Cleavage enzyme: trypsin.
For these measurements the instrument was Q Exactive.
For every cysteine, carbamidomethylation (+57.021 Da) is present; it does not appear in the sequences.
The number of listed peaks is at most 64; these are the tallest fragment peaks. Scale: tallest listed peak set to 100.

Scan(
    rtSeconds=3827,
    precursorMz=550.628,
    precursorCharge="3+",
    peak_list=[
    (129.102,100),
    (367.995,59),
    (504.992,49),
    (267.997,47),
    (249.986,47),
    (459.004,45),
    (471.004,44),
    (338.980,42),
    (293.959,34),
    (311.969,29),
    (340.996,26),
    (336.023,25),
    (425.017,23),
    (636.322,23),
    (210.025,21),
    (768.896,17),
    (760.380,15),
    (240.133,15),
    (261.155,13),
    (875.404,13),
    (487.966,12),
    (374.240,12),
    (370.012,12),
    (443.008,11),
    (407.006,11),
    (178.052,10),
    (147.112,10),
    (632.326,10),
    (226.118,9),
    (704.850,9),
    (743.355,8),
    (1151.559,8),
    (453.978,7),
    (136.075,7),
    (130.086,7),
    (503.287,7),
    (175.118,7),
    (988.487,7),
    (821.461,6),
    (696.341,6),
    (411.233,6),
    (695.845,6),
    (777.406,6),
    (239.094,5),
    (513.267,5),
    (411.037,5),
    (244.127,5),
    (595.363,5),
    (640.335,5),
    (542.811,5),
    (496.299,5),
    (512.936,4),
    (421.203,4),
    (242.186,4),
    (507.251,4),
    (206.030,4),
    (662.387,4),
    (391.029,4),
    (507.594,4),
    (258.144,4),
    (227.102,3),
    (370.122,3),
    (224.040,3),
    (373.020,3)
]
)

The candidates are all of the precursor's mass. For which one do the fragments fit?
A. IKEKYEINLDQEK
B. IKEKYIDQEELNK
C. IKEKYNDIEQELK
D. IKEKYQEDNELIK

IKEKYIDQEELNK, labeled B.

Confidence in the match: very strong, 99%
Annotation:
- 129.102: y1-H2O
- 130.086: y1-NH3
- 136.075: imm. Y
- 147.112: y1
- 242.186: b2
- 244.127: y2-NH3
- 261.155: y2
- 374.240: y3
- 503.287: y4
- 512.936: y12^3
- 513.267: y12^3 M+1
- 632.326: y5
- 640.335: y10^2
- 662.387: b5
- 695.845: y11-H2O^2
- 696.341: y11-NH3^2
- 704.850: y11^2
- 743.355: y6-NH3
- 760.380: y6
- 768.896: y12^2
- 875.404: y7
- 988.487: y8
- 1151.559: y9